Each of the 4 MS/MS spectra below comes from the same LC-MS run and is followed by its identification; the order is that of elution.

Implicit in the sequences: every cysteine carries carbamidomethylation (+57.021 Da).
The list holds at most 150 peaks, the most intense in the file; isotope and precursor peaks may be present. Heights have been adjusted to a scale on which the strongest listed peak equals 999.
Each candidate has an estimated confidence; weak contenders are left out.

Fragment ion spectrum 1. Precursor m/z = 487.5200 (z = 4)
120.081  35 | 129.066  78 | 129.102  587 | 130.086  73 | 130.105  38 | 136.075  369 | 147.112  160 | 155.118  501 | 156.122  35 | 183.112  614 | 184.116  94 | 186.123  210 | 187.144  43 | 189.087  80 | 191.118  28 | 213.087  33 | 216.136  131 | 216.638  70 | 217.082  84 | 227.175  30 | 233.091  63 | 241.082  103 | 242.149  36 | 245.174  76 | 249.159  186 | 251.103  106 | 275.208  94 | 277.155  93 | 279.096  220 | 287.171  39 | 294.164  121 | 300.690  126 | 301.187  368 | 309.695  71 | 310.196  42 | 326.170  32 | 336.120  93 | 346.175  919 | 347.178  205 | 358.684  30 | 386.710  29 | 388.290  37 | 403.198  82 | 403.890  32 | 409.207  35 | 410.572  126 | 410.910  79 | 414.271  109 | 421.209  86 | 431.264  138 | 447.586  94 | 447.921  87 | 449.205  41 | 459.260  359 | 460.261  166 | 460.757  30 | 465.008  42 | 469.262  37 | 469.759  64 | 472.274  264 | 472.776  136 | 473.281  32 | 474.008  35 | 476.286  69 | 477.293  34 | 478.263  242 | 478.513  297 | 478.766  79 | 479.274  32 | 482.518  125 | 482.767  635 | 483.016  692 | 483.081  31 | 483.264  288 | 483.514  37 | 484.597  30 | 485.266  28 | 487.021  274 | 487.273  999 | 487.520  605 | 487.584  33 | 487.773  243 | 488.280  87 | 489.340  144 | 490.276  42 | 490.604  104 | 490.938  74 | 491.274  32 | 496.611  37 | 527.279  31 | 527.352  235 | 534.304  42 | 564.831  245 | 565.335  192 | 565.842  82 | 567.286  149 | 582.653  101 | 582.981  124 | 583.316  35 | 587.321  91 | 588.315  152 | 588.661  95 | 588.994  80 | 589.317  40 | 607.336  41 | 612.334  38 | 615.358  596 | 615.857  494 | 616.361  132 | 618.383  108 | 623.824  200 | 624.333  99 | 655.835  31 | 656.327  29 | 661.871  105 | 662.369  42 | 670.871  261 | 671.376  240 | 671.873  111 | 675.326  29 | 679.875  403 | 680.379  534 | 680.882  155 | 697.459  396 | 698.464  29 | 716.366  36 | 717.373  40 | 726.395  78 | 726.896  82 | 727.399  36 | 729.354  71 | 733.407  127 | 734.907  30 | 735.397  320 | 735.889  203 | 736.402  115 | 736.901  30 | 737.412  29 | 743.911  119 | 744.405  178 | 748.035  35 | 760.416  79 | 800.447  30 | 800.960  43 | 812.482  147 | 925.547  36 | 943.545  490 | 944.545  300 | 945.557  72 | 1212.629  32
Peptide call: (+42.01)-AAYLQETGKPLDETLKK
Confidence: 0.90
Elemental formula: C87H143N21O29 | Cleavages seen: 13 of 16 | Species: Homo sapiens | Order not shown by the fragments: A1-A2, G8-K9, P10-L11
Identified fragments:
147.112: y1 +K
275.208: y2 +K
388.290: y3 +L
489.340: y4 +T
245.174: y4++
618.383: y5 +E
309.695: y5++
733.407: y6 +D
943.545: y8 +PL
472.274: y8++
564.831: y10++ +GK
615.358: y11++ +T
410.572: y11+++
679.875: y12++ +E
743.911: y13++ +Q
800.447: y14++ +L
588.315: y15+++ +Y
129.102: y1-H2O
130.086: y1-NH3
300.690: y5-H2O++
301.187: y5-NH3++
925.547: y8-H2O
670.871: y12-H2O++
734.907: y13-H2O++
735.397: y13-NH3++
656.327: b12-H2O++
483.016: precursor-H2O++++
287.171: internal TGK
326.170: internal PLD
136.075: Imm-Y
130.105: y1-H2O 13C
310.196: y5++ 13C
410.910: y11+++ 13C
472.776: y8++ 13C
473.281: y8++ 13C2
483.264: precursor-H2O++++ 13C
483.514: precursor-H2O++++ 13C2
565.335: y10++ 13C
615.857: y11++ 13C
616.361: y11++ 13C2
671.376: y12-H2O++ 13C
671.873: y12-H2O++ 13C2
680.379: y12++ 13C
680.882: y12++ 13C2
944.545: y8 13C
945.557: y8 13C2

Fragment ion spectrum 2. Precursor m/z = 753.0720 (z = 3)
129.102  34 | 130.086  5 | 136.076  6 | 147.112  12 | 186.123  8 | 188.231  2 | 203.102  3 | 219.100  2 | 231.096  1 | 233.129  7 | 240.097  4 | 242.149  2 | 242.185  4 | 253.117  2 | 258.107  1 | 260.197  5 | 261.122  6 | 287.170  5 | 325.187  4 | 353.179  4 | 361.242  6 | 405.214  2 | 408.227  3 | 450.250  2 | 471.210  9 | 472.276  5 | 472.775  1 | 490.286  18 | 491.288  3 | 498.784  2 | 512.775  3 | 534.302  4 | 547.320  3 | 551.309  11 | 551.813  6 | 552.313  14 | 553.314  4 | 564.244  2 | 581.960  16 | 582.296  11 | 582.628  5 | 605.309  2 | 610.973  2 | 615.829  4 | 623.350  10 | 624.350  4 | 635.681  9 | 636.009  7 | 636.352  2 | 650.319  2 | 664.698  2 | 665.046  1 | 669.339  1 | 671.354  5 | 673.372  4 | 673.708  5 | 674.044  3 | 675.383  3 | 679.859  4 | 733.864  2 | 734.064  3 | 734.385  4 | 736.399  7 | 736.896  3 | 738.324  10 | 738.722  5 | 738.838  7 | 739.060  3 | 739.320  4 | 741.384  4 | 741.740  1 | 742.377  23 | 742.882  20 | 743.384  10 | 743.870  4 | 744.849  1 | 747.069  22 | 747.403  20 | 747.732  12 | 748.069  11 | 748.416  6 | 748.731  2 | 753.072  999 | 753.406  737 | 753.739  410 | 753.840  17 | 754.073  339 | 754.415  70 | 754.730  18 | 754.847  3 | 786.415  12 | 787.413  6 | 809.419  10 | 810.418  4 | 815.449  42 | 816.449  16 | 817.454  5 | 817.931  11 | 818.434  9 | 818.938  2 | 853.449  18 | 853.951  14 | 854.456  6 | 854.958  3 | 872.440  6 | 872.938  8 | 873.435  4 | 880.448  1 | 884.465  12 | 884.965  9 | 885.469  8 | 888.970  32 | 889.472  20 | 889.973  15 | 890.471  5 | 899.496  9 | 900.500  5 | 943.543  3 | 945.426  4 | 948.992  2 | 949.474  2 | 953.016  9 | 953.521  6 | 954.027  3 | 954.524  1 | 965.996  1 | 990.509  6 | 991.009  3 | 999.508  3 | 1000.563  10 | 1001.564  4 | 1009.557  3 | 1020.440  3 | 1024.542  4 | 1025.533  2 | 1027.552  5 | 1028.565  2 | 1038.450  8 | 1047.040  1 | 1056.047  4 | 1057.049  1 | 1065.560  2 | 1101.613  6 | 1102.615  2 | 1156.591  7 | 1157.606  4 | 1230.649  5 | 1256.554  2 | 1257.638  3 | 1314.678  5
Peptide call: (-17.03)-QQIKAAYLQETGKPLDETLK
Confidence: 0.99
Elemental formula: C101H165N25O33 | Cleavages seen: 17 of 19 | Species: Homo sapiens | Order not shown by the fragments: Q1-Q2, P14-L15
Identified fragments:
147.112: y1 +K
260.197: y2 +L
361.242: y3 +T
490.286: y4 +E
605.309: y5 +D
815.449: y7 +PL
408.227: y7++
943.543: y8 +K
472.276: y8++
1000.563: y9 +G
1101.613: y10 +T
551.309: y10++
1230.649: y11 +E
615.829: y11++
679.859: y12++ +Q
736.399: y13++ +L
817.931: y14++ +Y
853.449: y15++ +A
888.970: y16++ +A
953.016: y17++ +K
635.681: y17+++
1009.557: y18++ +I
673.372: y18+++
240.097: b2 +(-17.03)-QQ
353.179: b3 +I
552.313: b5 +KA
623.350: b6 +A
786.415: b7 +Y
899.496: b8 +L
450.250: b8++
1027.552: b9 +Q
1156.591: b10 +E
1257.638: b11 +T
1314.678: b12 +G
884.465: b16++
948.992: b17++ +E
999.508: b18++ +T
1056.047: b19++ +L
129.102: y1-H2O
130.086: y1-NH3
242.185: y2-H2O
671.354: y12-NH3++
809.419: y14-NH3++
880.448: y16-NH3++
534.302: b5-H2O
990.509: b18-H2O++
1047.040: b19-H2O++
325.187: a3
747.069: precursor-H2O+++
753.072: precursor+++
186.123: internal GK
203.102: internal ET-CO
231.096: internal ET
242.149: internal QI
258.107: internal QE
287.170: internal TGK
405.214: internal YLQ
669.339: internal PLDETL
136.076: Imm-Y
472.775: y8++ 13C
491.288: y4 13C
551.813: y10++ 13C
553.314: b5 13C
624.350: b6 13C
636.009: y17+++ 13C
673.708: y18+++ 13C
674.044: y18+++ 13C2
736.896: y13++ 13C
747.403: precursor-H2O+++ 13C
747.732: precursor-H2O+++ 13C2
748.069: precursor-H2O+++ 13C3
753.406: precursor+++ 13C
753.739: precursor+++ 13C2
754.073: precursor+++ 13C3
787.413: b7 13C
816.449: y7 13C
817.454: y7 13C2
818.434: y14++ 13C
818.938: y14++ 13C2
853.951: y15++ 13C
854.456: y15++ 13C2
854.958: y15++ 13C3
884.965: b16++ 13C
885.469: b16++ 13C2
889.472: y16++ 13C
889.973: y16++ 13C2
890.471: y16++ 13C3
900.500: b8 13C
953.521: y17++ 13C
954.027: y17++ 13C2
954.524: y17++ 13C3
991.009: b18-H2O++ 13C
1001.564: y9 13C
1102.615: y10 13C

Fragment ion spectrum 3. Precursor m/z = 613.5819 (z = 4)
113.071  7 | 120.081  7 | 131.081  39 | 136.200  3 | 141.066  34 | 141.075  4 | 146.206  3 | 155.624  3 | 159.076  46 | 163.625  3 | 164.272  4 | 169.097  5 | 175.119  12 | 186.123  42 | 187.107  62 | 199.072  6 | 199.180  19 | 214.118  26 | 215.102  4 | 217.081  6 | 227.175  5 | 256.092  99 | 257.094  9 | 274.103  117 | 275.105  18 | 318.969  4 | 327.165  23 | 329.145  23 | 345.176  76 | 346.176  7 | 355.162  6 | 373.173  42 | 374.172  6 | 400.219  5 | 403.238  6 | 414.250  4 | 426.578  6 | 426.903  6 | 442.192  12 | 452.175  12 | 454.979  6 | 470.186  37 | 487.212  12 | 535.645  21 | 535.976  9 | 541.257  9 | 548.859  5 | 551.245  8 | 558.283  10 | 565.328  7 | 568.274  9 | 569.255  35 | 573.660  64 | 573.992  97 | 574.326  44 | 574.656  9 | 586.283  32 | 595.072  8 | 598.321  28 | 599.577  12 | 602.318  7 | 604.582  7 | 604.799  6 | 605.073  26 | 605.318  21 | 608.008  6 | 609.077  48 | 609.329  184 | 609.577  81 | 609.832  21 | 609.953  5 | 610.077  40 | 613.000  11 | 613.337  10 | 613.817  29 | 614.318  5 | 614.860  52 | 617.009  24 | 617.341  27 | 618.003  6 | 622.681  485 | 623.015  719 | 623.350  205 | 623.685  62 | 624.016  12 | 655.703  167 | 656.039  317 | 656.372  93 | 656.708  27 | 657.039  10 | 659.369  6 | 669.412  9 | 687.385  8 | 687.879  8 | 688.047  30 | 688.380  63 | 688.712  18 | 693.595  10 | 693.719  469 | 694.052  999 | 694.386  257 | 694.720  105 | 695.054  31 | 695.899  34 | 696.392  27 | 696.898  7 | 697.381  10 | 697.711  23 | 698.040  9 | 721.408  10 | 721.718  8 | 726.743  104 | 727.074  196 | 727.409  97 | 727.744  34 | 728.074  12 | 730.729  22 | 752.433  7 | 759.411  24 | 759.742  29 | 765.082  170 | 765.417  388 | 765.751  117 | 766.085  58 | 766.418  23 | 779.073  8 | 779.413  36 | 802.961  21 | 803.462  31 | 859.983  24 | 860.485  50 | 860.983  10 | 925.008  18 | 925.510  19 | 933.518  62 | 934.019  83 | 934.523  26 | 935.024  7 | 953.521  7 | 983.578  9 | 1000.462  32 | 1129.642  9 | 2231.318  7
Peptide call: GTDVNVFNTILTTRSYPQLRR
Confidence: 0.90
Elemental formula: C107H175N33O33 | Cleavages seen: 12 of 20 | Species: Homo sapiens | Order not shown by the fragments: G1-T2, T12-Y16, P17-R20
Identified fragments:
175.119: y1 +R
669.412: y5
426.578: y10+++
695.899: y11++ +L
752.433: y12++ +I
802.961: y13++ +T
535.645: y13+++
859.983: y14++ +N
573.660: y14+++
933.518: y15++ +F
622.681: y15+++
655.703: y16+++ +V
693.719: y17+++ +N
726.743: y18+++ +V
765.082: y19+++ +D
159.076: b2 +GT
274.103: b3 +D
373.173: b4 +V
487.212: b5 +N
586.283: b6 +V
687.385: y11-NH3++
925.008: y15-NH3++
141.066: b2-H2O
256.092: b3-H2O
355.162: b4-H2O
470.186: b5-NH3
568.274: b6-H2O
569.255: b6-NH3
131.081: a2
345.176: a4
558.283: a6
609.077: precursor-H2O++++
609.329: precursor-NH3++++
329.145: internal DVN
120.081: Imm-F
257.094: b3-H2O 13C
275.105: b3 13C
535.976: y13+++ 13C
573.992: y14+++ 13C
574.326: y14+++ 13C2
574.656: y14+++ 13C3
609.577: precursor-NH3++++ 13C
609.832: precursor-NH3++++ 13C2
623.015: y15+++ 13C
623.350: y15+++ 13C2
623.685: y15+++ 13C3
656.039: y16+++ 13C
656.372: y16+++ 13C2
656.708: y16+++ 13C3
694.052: y17+++ 13C
694.386: y17+++ 13C2
694.720: y17+++ 13C3
727.074: y18+++ 13C
727.409: y18+++ 13C2
727.744: y18+++ 13C3
765.417: y19+++ 13C
765.751: y19+++ 13C2
766.085: y19+++ 13C3
803.462: y13++ 13C
860.485: y14++ 13C
860.983: y14++ 13C2
925.510: y15-NH3++ 13C
934.019: y15++ 13C
934.523: y15++ 13C2
935.024: y15++ 13C3

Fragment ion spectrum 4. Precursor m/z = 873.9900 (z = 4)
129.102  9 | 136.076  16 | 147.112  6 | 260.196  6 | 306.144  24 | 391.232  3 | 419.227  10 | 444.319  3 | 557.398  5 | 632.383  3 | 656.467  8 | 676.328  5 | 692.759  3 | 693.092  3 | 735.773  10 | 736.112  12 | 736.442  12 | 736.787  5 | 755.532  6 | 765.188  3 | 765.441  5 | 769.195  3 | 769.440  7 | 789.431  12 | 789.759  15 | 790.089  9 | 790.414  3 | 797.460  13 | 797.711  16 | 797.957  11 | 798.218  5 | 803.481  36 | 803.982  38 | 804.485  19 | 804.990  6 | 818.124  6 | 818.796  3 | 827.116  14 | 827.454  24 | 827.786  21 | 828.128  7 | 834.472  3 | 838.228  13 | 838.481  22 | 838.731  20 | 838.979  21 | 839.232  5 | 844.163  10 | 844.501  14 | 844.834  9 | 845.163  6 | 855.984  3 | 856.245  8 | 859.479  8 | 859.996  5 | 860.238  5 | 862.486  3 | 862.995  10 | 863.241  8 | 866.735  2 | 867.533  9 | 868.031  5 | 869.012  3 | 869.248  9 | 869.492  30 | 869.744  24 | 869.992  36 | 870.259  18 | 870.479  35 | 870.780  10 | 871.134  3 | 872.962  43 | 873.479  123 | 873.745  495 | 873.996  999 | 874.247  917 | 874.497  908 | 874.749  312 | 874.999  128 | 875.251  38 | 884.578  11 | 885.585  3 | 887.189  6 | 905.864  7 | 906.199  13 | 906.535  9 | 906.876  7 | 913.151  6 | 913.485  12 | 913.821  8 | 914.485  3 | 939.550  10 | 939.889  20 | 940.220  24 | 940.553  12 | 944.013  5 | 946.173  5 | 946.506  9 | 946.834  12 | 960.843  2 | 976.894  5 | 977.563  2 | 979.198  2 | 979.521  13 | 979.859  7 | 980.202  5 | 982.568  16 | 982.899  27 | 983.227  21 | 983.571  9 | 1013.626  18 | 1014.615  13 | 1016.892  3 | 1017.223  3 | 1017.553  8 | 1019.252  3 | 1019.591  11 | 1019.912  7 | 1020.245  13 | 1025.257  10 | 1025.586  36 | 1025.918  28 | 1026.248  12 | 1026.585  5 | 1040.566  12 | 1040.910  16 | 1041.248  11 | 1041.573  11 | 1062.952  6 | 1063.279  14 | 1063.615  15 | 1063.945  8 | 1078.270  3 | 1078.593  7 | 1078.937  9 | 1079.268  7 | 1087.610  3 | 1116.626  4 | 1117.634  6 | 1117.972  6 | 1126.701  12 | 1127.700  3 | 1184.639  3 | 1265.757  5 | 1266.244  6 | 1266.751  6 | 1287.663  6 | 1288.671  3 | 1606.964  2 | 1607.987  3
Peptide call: AAYLQETGKPLDETLKKALTGHLEEVVLALLK picked at isotope +1
Confidence: 0.90
Elemental formula: C159H267N39O48 | Cleavages seen: 24 of 31 | Species: Homo sapiens | Order not shown by the fragments: G8-K9, P10-D12, T14-K16, L19-G21
Identified fragments:
147.112: y1 +K
260.196: y2 +L
444.319: y4 +AL
557.398: y5 +L
656.467: y6 +V
755.532: y7 +V
884.578: y8 +E
1013.626: y9 +E
1126.701: y10 +L
632.383: y11++ +H
803.481: y15++
867.533: y16++ +K
692.759: y19+++ +TLK
735.773: y20+++ +E
1265.757: y23++ +PLD
844.163: y23+++
905.864: y25+++ +GK
939.550: y26+++ +T
982.568: y27+++ +E
1025.257: y28+++ +Q
1062.952: y29+++ +L
797.460: y29++++
838.228: y30++++ +Y
855.984: y31++++ +A
306.144: b3 +AAY
419.227: b4 +L
676.328: b6 +QE
1287.663: b12
944.013: b17++
979.521: b18++ +A
789.431: b22+++
827.116: b23+++ +L
913.151: b25+++ +EE
946.173: b26+++ +V
979.198: b27+++ +V
1016.892: b28+++ +L
1040.566: b29+++ +A
1078.270: b30+++ +L
129.102: y1-H2O
391.232: a4
869.248: precursor-H2O++++
869.492: precursor-NH3++++
873.745: precursor++++
136.076: Imm-Y
693.092: y19+++ 13C
736.112: y20+++ 13C
736.442: y20+++ 13C2
789.759: b22+++ 13C
790.089: b22+++ 13C2
797.711: y29++++ 13C
797.957: y29++++ 13C2
803.982: y15++ 13C
804.485: y15++ 13C2
804.990: y15++ 13C3
827.454: b23+++ 13C
827.786: b23+++ 13C2
828.128: b23+++ 13C3
838.481: y30++++ 13C
838.731: y30++++ 13C2
838.979: y30++++ 13C3
844.501: y23+++ 13C
844.834: y23+++ 13C2
845.163: y23+++ 13C3
868.031: y16++ 13C
869.744: precursor-NH3++++ 13C
869.992: precursor-NH3++++ 13C2
873.996: precursor++++ 13C
874.247: precursor++++ 13C2
874.497: precursor++++ 13C3
885.585: y8 13C
906.199: y25+++ 13C
906.535: y25+++ 13C2
906.876: y25+++ 13C3
913.485: b25+++ 13C
913.821: b25+++ 13C2
939.889: y26+++ 13C
940.220: y26+++ 13C2
940.553: y26+++ 13C3
946.506: b26+++ 13C
946.834: b26+++ 13C2
982.899: y27+++ 13C
983.227: y27+++ 13C2
1017.223: b28+++ 13C
1017.553: b28+++ 13C2
1025.586: y28+++ 13C
1025.918: y28+++ 13C2
1026.248: y28+++ 13C3
1040.910: b29+++ 13C
1041.248: b29+++ 13C2
1041.573: b29+++ 13C3
1063.279: y29+++ 13C
1063.615: y29+++ 13C2
1063.945: y29+++ 13C3
1127.700: y10 13C
1288.671: b12 13C

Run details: This sample is of Homo sapiens origin. Protein digestion was performed with trypsin. Fragment ions were generated by HCD.